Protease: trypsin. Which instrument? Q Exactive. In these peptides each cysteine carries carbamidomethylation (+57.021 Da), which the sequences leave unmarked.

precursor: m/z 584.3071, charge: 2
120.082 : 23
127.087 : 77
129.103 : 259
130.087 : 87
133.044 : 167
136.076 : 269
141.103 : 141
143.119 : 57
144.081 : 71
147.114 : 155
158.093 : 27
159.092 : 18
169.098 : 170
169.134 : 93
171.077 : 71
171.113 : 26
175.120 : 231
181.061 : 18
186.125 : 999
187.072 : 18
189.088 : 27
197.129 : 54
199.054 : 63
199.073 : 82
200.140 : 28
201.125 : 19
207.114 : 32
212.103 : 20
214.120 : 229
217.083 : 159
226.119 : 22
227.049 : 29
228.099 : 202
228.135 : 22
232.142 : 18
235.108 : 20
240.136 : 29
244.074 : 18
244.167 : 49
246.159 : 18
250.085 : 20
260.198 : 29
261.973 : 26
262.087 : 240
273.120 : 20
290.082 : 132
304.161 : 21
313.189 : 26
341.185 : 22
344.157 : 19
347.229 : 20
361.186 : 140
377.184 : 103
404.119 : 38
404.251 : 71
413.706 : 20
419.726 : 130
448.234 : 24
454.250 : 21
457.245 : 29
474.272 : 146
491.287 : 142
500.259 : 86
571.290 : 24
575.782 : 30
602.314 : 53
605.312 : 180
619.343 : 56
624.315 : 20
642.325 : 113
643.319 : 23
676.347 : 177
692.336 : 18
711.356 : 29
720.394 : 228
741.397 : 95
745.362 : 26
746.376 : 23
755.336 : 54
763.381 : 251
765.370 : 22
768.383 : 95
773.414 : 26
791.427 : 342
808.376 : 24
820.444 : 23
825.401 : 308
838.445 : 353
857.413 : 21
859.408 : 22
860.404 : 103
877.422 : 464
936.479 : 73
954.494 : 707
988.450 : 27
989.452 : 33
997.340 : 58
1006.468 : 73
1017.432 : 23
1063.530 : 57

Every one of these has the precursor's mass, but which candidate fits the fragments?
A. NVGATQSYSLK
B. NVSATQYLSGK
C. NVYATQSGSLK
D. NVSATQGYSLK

Answer: C (NVYATQSGSLK). Matched ions (b and y): 6 for A, 4 for B, 11 for C and 5 for D.

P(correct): 99%
Labelled peaks: y1-H2O at 129.103; y1-NH3 at 130.087; imm. Y at 136.076; y1 at 147.114; a2 at 186.125; b2 at 214.120; y2 at 260.198; int(QSG) at 273.120; y3 at 347.229; b3 at 377.184; y4 at 404.251; y5 at 491.287; y6-NH3 at 602.314; y6 at 619.343; y7 at 720.394; y8-H2O at 773.414; y8 at 791.427; y9-H2O at 936.479; y9 at 954.494